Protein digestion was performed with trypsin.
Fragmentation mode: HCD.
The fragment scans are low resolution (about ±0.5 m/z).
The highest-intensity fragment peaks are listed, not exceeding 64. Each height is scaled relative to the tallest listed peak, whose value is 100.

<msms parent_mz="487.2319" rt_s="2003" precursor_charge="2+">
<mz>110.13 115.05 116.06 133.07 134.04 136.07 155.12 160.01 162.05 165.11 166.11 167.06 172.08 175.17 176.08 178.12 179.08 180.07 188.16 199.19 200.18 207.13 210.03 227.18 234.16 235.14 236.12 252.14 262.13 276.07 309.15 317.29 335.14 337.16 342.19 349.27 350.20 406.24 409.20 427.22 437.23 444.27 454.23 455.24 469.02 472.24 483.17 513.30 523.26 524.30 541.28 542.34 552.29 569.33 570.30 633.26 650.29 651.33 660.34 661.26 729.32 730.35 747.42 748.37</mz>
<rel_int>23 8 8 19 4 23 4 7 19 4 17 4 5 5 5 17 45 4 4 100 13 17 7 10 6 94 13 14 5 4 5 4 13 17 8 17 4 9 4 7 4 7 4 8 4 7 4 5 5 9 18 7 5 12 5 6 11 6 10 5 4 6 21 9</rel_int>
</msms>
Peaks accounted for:
- y1, 179.08
- y2, 342.19
- y4, 513.30
- y5, 650.29
- y6, 747.42
- b2, 227.18
- y5-NH3, 633.26
- y6-NH3, 730.35
- a2, 199.19
- imm H, 110.13
- imm Y, 136.07
- y5 M+1, 651.33
- y6 M+1, 748.37
Ranked matches: {"LIPHNGYC(+57.02)": "very high"}
PTMs: carbamidomethylation on C8
Molecular formula: C43H64N12O12S
Bonds covered: 5 of 7
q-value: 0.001
Cleavage: one end was not made by the enzyme
Order not fixed by the main ion series: N5-G6